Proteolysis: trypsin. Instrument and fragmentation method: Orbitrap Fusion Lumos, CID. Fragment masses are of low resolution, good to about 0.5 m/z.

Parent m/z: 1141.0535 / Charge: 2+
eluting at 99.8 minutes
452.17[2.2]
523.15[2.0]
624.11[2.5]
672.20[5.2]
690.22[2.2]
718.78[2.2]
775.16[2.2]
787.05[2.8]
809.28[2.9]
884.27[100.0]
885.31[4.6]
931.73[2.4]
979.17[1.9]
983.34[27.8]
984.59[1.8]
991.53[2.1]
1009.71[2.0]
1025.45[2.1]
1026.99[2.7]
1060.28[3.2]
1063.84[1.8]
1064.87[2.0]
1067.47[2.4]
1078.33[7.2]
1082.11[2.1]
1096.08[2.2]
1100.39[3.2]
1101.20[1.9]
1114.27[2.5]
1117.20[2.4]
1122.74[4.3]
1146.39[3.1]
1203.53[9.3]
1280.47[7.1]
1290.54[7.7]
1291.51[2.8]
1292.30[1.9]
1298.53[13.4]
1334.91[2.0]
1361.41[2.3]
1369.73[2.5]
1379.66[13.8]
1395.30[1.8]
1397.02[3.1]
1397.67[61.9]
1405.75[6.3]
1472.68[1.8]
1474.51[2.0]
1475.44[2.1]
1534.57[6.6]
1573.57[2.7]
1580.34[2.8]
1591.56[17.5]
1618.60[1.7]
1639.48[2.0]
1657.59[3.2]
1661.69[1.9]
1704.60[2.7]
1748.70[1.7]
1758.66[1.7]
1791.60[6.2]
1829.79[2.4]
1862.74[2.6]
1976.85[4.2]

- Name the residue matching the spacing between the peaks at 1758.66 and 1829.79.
  A residue mass of 71.04, that of alanine (A), matches the observed gap of 71.13.

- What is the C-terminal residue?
  Lysine [K].

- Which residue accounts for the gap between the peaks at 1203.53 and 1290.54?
  Observed difference: 87.01. Matching residue: serine (S). Residue mass: 87.03.

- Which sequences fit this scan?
  GYVVASLGEDSGYVPYTAFSAK - secure

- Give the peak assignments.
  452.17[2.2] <y4>
523.15[2.0] <y5>
624.11[2.5] <y6>
672.20[5.2] <b7-H2O>
690.22[2.2] <b7>
718.78[2.2] <none>
775.16[2.2] <none>
787.05[2.8] <none>
809.28[2.9] <none>
884.27[100.0] <y8>
885.31[4.6] <y8 isotope>
931.73[2.4] <y18++>
979.17[1.9] <none>
983.34[27.8] <y9>
984.59[1.8] <none>
991.53[2.1] <none>
1009.71[2.0] <none>
1025.45[2.1] <none>
1026.99[2.7] <none>
1060.28[3.2] <b11-H2O>
1063.84[1.8] <none>
1064.87[2.0] <none>
1067.47[2.4] <none>
1078.33[7.2] <b11>
1082.11[2.1] <none>
1096.08[2.2] <none>
1100.39[3.2] <none>
1101.20[1.9] <none>
1114.27[2.5] <none>
1117.20[2.4] <none>
1122.74[4.3] <none>
1146.39[3.1] <y10>
1203.53[9.3] <y11>
1280.47[7.1] <b13-H2O>
1290.54[7.7] <y12>
1291.51[2.8] <y12 isotope>
1292.30[1.9] <none>
1298.53[13.4] <b13>
1334.91[2.0] <none>
1361.41[2.3] <none>
1369.73[2.5] <none>
1379.66[13.8] <b14-H2O>
1395.30[1.8] <none>
1397.02[3.1] <none>
1397.67[61.9] <b14>
1405.75[6.3] <none>
1472.68[1.8] <none>
1474.51[2.0] <none>
1475.44[2.1] <none>
1534.57[6.6] <y14>
1573.57[2.7] <y15-H2O>
1580.34[2.8] <none>
1591.56[17.5] <y15>
1618.60[1.7] <none>
1639.48[2.0] <none>
1657.59[3.2] <b16>
1661.69[1.9] <none>
1704.60[2.7] <y16>
1748.70[1.7] <none>
1758.66[1.7] <b17>
1791.60[6.2] <y17>
1829.79[2.4] <b18>
1862.74[2.6] <y18>
1976.85[4.2] <b19>

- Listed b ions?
  b7, b11, b13, b14, b16, b17, b18 and b19.